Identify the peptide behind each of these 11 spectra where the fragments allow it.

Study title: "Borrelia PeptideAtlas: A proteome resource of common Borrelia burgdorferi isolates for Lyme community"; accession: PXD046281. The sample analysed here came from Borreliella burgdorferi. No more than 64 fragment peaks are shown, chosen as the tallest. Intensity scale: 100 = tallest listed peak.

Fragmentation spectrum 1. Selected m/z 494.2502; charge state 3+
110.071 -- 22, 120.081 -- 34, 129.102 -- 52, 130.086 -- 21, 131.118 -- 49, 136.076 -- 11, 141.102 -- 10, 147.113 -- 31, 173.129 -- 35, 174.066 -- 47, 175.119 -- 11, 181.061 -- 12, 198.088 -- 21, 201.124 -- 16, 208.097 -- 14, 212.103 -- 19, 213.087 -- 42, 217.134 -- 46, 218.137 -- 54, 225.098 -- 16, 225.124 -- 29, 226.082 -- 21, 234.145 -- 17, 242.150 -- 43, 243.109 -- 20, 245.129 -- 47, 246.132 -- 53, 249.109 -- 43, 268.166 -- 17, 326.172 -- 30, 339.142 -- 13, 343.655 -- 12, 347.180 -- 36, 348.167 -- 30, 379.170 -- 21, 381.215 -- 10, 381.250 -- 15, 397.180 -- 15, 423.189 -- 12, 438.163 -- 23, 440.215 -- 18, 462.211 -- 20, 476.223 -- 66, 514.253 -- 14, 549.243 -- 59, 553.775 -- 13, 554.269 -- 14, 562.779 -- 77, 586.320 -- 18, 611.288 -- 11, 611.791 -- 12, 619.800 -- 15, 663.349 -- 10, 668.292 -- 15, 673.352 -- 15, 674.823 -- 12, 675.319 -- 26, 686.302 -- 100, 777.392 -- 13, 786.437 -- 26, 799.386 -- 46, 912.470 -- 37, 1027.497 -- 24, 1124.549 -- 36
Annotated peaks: none made
Leading candidate: none found
Precursor neutral mass: 1479.729 Da

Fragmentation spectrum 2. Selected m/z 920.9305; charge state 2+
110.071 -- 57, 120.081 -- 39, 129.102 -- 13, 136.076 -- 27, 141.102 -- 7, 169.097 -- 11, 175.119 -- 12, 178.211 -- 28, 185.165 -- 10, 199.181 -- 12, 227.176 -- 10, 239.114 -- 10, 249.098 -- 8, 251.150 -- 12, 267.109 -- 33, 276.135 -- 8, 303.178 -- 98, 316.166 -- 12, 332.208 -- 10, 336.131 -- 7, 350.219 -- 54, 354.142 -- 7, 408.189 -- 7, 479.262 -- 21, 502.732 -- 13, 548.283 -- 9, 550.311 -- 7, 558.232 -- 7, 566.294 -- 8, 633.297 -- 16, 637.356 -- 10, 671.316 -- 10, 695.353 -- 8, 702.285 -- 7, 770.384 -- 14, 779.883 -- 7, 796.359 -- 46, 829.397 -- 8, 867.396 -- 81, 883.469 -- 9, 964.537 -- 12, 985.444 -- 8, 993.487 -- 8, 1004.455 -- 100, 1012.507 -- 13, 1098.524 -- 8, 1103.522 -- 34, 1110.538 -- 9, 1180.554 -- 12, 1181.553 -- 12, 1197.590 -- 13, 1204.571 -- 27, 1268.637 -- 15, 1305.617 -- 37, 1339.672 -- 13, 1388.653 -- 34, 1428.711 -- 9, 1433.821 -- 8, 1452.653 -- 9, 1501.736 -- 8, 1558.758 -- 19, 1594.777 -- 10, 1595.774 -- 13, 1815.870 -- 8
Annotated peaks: none made
Leading candidate: none found
Precursor neutral mass: 1839.846 Da

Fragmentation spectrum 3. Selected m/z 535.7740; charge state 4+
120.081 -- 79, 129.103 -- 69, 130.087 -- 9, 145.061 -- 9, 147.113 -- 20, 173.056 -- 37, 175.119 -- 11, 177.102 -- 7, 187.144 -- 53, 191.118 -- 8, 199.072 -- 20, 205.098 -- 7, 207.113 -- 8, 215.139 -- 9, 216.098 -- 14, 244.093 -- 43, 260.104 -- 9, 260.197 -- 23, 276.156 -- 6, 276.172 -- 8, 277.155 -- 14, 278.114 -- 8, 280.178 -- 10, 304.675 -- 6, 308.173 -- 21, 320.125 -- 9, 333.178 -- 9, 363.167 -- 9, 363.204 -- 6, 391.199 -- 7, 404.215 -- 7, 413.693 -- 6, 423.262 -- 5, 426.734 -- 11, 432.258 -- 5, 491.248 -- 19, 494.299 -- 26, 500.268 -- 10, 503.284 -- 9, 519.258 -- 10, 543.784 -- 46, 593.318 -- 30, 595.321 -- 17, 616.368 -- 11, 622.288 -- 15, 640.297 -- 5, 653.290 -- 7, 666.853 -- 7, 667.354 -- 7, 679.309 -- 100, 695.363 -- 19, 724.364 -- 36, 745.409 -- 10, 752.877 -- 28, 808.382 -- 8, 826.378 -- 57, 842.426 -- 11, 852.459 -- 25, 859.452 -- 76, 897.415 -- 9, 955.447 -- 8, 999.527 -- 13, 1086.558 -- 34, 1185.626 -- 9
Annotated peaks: none made
Leading candidate: no peptide assigned
Precursor neutral mass: 2139.067 Da

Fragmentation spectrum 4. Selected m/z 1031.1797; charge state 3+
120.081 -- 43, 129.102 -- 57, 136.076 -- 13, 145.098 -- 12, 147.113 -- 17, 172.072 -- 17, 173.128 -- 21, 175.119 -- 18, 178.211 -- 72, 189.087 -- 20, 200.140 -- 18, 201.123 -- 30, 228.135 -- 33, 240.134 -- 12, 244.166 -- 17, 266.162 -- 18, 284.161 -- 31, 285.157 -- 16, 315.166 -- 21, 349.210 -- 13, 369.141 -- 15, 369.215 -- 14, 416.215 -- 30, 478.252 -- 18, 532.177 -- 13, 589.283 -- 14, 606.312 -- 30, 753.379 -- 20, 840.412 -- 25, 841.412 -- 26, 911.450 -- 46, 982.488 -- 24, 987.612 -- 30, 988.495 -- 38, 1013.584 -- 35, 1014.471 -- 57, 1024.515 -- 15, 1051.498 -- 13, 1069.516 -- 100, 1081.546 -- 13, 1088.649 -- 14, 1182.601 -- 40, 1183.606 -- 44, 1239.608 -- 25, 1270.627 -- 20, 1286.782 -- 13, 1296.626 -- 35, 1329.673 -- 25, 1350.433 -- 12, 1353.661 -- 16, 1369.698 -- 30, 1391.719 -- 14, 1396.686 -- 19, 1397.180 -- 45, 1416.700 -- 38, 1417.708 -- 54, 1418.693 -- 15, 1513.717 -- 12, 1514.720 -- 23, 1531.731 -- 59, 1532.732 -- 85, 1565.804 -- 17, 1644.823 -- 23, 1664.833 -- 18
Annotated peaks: imm. F = 120.081 | y(1)-H2O = 129.102 | y(1) = 147.113 | y(3) = 349.210 | y(4) = 478.252 | y(5)-NH3 = 589.283 | y(5) = 606.312 | y(6) = 753.379 | y(7) = 840.412 | y(7) isotope = 841.412 | y(8) = 911.450 | y(9) = 982.488 | y(10) = 1069.516 | y(11) = 1182.601 | y(11) isotope = 1183.606 | y(12) = 1329.673 | y(13) = 1416.700 | y(13) isotope = 1417.708 | y(13) 2nd isotope = 1418.693 | y(14)-H2O = 1513.717 | y(14) = 1531.731 | y(14) isotope = 1532.732 | y(15) = 1644.823
Leading candidate: [Acetyl]-SPILIGVTKT[Phospho]SLN[Deamidated]IDSFISAASFQETTK (prob. 0.25) / [Acetyl]-SPILIGVT[Phospho]KTSLN[Deamidated]IDSFISAASFQETTK (prob. 0.20) / [Acetyl]-SPILIGVTKTS[Phospho]LN[Deamidated]IDSFISAASFQETTK (prob. 0.20) / [Acetyl]-S[Phospho]PILIGVTKTSLNIDSFISAASFQETTK isolated at M+1 (prob. 0.15)
Precursor neutral mass: 3090.517 Da

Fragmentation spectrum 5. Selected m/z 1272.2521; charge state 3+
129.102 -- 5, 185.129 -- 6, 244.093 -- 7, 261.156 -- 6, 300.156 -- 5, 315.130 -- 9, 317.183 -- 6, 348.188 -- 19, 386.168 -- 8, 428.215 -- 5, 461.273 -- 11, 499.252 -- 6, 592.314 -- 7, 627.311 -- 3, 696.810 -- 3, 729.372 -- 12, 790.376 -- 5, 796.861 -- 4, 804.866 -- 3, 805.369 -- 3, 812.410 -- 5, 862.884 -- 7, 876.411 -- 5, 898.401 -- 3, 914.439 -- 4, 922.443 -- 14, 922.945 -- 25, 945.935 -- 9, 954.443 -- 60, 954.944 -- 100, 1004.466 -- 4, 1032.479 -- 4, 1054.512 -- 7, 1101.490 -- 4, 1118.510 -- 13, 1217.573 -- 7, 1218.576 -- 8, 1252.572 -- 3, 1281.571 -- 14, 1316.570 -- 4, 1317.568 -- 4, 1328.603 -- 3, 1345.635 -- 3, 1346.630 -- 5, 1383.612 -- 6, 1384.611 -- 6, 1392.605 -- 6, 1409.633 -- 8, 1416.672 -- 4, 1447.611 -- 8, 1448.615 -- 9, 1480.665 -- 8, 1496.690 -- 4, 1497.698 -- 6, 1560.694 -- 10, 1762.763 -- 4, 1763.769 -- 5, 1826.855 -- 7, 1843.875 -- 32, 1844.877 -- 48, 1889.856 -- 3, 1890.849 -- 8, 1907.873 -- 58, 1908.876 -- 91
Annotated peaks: none made
Leading candidate: unassigned
Precursor neutral mass: 3813.734 Da

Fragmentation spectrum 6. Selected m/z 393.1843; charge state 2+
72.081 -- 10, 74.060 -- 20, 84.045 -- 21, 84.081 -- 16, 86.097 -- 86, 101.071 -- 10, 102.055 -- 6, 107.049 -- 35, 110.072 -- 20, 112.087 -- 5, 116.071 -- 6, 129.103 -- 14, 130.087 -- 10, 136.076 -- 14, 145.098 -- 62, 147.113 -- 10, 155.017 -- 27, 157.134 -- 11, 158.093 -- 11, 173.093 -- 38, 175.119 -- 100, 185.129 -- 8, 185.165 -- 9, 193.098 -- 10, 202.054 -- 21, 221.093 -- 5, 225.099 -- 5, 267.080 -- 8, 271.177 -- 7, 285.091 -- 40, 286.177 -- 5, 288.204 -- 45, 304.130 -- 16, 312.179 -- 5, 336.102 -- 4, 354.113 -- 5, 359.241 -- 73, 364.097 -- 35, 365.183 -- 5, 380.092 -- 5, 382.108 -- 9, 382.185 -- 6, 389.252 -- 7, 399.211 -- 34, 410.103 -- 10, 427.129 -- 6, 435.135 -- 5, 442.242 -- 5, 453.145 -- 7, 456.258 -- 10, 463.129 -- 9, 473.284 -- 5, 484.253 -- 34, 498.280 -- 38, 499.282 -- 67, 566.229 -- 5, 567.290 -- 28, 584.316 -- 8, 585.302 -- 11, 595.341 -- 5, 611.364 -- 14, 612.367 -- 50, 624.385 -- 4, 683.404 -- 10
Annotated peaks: a(1) = 74.060 | imm. L/I = 86.097 | imm. R-NH3 = 112.087 | y(1)-NH3 = 158.093 | y(1) = 175.119 | y(2)-NH3 = 271.177 | y(2) = 288.204 | y(3) = 359.241 | b(4) = 427.129
Leading candidate: TT[Phospho]SGAIR (prob. 0.75) / T[Phospho]TSGAIR (prob. 0.15) / TTS[Phospho]GAIR (prob. 0.10)
Precursor neutral mass: 784.354 Da

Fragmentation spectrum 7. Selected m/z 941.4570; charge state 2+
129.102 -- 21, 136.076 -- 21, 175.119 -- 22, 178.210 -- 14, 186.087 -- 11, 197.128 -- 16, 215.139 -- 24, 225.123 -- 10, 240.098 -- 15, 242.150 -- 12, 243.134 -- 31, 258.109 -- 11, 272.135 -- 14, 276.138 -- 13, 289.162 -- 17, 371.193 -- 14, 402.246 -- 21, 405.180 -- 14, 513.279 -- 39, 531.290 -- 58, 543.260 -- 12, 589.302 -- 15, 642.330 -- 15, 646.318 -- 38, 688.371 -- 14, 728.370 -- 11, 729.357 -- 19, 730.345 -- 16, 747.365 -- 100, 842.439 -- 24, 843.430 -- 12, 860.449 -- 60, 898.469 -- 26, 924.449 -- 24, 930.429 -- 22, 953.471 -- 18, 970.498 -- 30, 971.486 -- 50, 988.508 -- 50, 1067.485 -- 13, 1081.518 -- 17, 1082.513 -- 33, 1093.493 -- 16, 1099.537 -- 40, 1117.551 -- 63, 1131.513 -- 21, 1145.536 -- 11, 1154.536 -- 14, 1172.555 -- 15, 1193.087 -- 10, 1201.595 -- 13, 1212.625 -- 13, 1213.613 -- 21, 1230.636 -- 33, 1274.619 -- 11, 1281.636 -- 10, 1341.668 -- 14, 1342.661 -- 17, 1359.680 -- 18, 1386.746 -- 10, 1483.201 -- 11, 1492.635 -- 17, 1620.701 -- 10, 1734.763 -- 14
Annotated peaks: none made
Leading candidate: not identified
Precursor neutral mass: 1880.899 Da

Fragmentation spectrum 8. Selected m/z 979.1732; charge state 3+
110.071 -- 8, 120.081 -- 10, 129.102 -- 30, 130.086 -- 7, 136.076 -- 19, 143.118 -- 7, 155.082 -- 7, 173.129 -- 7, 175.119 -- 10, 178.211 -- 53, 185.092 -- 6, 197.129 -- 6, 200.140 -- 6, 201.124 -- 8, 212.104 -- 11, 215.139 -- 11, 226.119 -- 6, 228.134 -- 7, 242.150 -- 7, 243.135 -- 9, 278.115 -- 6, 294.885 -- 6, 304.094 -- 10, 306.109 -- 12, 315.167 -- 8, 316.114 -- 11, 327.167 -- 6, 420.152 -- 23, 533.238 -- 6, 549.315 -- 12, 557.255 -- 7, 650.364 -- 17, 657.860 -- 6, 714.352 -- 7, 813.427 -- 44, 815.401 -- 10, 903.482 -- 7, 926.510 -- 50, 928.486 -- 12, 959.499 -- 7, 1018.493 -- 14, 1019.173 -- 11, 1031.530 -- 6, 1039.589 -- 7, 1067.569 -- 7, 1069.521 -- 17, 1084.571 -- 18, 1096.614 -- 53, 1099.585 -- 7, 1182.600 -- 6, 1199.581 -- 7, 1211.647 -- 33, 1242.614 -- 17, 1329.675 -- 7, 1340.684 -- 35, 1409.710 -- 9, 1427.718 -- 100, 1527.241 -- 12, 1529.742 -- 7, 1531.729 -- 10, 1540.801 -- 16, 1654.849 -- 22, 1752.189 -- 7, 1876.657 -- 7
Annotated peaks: imm. F = 120.081 | imm. Y = 136.076 | a(1) = 143.118 | PG internal = 155.082 | IS-CO internal = 173.129 | y(1) = 175.119 | AK internal = 200.140 | IS internal = 201.124 | NI internal = 228.134 | GLA internal = 242.150 | NIS internal = 315.167 | y(4) = 549.315 | y(5) = 650.364 | y(6) = 813.427 | y(7) = 926.510 | y(8) = 1039.589 | y(9) = 1096.614 | y(10) = 1211.647 | y(11) = 1340.684 | y(12)-H2O = 1409.710 | y(12) = 1427.718 | y(13) = 1540.801 | y(14) = 1654.849
Leading candidate: [Acetyl]-KY[Phospho]KPGLAKSWNISEDGIIYTFNLR (prob. 0.95)
Chemical formula: C133H204N33O40P | Bond coverage: 12 of 23 | Precursor neutral mass: 2934.498 Da

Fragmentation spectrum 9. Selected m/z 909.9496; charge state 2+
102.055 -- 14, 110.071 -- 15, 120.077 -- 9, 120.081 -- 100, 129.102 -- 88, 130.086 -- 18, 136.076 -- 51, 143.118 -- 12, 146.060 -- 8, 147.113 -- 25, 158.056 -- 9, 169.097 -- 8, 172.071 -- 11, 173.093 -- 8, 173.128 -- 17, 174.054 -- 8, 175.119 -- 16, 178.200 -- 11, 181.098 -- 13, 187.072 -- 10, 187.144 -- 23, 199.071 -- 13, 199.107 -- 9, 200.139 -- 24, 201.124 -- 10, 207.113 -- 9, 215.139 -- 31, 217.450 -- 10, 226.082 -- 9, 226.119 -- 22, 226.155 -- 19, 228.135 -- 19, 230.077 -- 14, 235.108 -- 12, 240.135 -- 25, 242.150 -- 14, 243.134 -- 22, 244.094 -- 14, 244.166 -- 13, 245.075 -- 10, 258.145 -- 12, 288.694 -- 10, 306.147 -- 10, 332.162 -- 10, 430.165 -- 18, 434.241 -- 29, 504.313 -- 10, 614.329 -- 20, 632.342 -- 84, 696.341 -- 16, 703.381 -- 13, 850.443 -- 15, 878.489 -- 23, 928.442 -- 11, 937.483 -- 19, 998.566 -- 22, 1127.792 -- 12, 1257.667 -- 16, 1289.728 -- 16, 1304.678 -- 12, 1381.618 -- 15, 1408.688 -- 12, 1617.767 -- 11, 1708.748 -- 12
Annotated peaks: none made
Leading candidate: no confident match
Precursor neutral mass: 1817.885 Da

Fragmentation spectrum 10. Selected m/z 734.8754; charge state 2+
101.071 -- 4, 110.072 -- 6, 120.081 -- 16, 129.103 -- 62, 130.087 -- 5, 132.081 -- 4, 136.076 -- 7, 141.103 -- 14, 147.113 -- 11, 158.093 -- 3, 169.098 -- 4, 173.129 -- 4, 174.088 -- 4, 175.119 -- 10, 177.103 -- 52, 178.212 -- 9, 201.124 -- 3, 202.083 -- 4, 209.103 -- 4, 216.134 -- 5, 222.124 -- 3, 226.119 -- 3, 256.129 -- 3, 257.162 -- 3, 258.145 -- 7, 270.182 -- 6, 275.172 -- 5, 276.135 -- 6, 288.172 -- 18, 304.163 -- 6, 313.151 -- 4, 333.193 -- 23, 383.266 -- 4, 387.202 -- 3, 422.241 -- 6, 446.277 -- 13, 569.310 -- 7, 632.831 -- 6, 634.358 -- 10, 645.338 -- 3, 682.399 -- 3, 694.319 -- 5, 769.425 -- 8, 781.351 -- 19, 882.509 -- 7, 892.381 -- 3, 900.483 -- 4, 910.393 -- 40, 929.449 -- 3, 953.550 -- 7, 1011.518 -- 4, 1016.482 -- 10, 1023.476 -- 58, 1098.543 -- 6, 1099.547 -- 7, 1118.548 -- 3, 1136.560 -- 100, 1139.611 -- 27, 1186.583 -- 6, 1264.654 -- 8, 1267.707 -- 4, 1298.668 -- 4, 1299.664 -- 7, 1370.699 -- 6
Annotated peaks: none made
Leading candidate: no reliable match
Precursor neutral mass: 1467.736 Da

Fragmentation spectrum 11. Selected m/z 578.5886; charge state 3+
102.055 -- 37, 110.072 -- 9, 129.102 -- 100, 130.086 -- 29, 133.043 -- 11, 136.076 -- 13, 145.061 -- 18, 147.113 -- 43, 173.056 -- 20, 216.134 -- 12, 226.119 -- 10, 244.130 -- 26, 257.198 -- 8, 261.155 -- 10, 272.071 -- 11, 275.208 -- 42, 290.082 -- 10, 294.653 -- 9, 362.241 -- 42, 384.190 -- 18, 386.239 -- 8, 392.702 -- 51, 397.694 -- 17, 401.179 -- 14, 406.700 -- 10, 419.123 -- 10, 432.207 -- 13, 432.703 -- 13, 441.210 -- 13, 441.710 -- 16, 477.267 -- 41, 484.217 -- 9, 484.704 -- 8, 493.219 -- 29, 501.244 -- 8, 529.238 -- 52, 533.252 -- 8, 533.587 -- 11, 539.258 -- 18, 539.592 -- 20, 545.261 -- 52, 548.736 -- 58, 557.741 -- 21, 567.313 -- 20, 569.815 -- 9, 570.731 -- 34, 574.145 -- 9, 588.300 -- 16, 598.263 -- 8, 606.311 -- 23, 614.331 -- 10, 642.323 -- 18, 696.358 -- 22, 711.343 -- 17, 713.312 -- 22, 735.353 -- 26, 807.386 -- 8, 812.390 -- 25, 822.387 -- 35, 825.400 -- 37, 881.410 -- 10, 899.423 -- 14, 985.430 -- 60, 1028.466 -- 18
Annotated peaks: none made
Leading candidate: no reliable match
Precursor neutral mass: 1732.744 Da